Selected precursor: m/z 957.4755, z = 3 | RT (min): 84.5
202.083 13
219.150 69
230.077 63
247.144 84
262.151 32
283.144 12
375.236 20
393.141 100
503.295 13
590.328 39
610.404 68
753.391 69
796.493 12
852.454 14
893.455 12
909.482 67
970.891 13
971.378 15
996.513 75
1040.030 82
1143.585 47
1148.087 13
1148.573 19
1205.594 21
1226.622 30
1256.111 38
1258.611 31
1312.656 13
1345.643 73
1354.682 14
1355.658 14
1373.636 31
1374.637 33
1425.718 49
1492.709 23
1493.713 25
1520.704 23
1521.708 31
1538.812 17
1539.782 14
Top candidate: VFLTDTDPSENLIAQGEDEWPPLRK, 90%
PTMs: none; Molecular formula: C128H196N32O43; Matched intensity: 36%; Source protein: LLGL scribble cell polarity complex component 2 (Llgl2, Q3TJ91); Location: 468-492; Protein's organism: Mus musculus; Stretches of unproven order: V1-F2, T6-D7, P8-L12, G16-E19, P21-K25
Peaks accounted for:
m/z 219.150: a2
m/z 247.144: b2
m/z 610.404: y5
m/z 796.493: y6
m/z 1040.030: y18++
m/z 1148.087: y20++
m/z 1205.594: y21++
m/z 1226.622: y10
m/z 1256.111: y22++
m/z 1312.656: y23++
m/z 1354.682: y11
m/z 1425.718: y12
m/z 1538.812: y13

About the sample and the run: Material from Mus musculus was analysed. Experimental condition: strain: C57BL/6; material: jejunum enterocytes. The digest was prepared with trypsin. Fragmentation | HCD.